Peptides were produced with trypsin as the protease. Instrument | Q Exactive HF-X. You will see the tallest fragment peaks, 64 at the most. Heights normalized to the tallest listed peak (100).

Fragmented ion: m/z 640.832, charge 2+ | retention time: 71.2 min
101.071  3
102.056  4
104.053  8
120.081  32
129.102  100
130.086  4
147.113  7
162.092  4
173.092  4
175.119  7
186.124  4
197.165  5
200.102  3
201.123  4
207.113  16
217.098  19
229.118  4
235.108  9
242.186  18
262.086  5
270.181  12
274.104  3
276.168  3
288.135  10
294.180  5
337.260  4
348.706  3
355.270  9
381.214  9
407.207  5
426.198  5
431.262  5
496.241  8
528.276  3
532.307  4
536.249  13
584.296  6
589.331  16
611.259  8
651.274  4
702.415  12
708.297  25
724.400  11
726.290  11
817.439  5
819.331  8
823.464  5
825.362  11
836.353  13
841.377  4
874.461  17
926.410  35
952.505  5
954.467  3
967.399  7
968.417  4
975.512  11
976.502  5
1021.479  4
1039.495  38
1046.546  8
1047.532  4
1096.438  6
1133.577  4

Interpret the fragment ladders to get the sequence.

The precursor's neutral mass is 1279.649 Da, given m/z 640.832 and charge 2+.

Reading from the C-terminal end, the y series starts at water plus a proton (19.018):
y1 147.113: +128.095 = K
y(n) 431.262: +284.149 = a gap, perhaps Q + R
y(n) 532.307: +101.045 = T
y(n) 589.331: +57.024 = G
y(n) 702.415: +113.084 = L/I
y(n) 817.439: +115.024 = D
y(n) 874.461: +57.022 = G
y(n) 975.512: +101.051 = T
y(n) 1046.546: +71.034 = A
y(n) 1133.577: +87.031 = S
From the last y ion to the whole peptide (MH+): 147.08 = F

That gives FSATGDLGT{284.149}K; these steps do not settle the rest. Read L as L or I.

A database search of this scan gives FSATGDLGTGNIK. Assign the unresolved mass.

284.149: GNI, 284.148 by calculation
Total: 1279.641 Da calculated, 1279.649 Da from the precursor.

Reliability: very likely
Peak labels: 120.081: imm F | 129.102: y1-H2O | 130.086: y1-NH3 | 147.113: y1 | 207.113: a2 | 217.098: b2-H2O | 235.108: b2 | 242.186: y2-H2O | 274.104: internal TGD | 288.135: b3-H2O | 431.262: y4 | 532.307: y5 | 589.331: y6 | 702.415: y7 | 817.439: y8 | 874.461: y9 | 975.512: y10 | 1046.546: y11 | 1133.577: y12